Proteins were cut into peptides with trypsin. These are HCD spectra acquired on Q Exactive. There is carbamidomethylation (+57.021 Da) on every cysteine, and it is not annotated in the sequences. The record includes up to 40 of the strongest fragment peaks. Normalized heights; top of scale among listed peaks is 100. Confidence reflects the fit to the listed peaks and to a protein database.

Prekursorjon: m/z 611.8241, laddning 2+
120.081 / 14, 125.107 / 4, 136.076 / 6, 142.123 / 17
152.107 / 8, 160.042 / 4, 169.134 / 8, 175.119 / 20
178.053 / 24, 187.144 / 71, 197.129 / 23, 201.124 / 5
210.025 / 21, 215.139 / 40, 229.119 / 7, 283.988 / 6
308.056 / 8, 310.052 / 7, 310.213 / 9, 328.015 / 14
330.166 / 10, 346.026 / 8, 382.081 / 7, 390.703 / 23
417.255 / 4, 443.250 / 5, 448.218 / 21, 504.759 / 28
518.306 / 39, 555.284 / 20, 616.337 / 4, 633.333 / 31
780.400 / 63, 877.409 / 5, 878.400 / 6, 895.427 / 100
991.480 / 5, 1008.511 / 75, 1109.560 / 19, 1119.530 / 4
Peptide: LTLDFDTNKR, confident
Modifications: none; Chemical formula: C53H87N15O18; Calculated monoisotopic mass: 1221.6354 Da; Error: -1.4 ppm; Matched intensity: 81%; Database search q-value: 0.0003; Residues whose order the peaks leave open: N8-K9
Fragment matches:
  175.119 y1
  417.255 y3
  518.306 y4
  633.333 y5
  780.400 y6
  390.703 y6++
  895.427 y7
  448.218 y7++
  1008.511 y8
  504.759 y8++
  1109.560 y9
  555.284 y9++
  215.139 b2
  443.250 b4
  877.409 y7-H2O
  878.400 y7-NH3
  991.480 y8-NH3
  197.129 b2-H2O
  310.213 b3-H2O
  187.144 a2
  201.124 internal LD-CO
  229.119 internal LD
  330.166 internal TLD
  120.081 Imm-F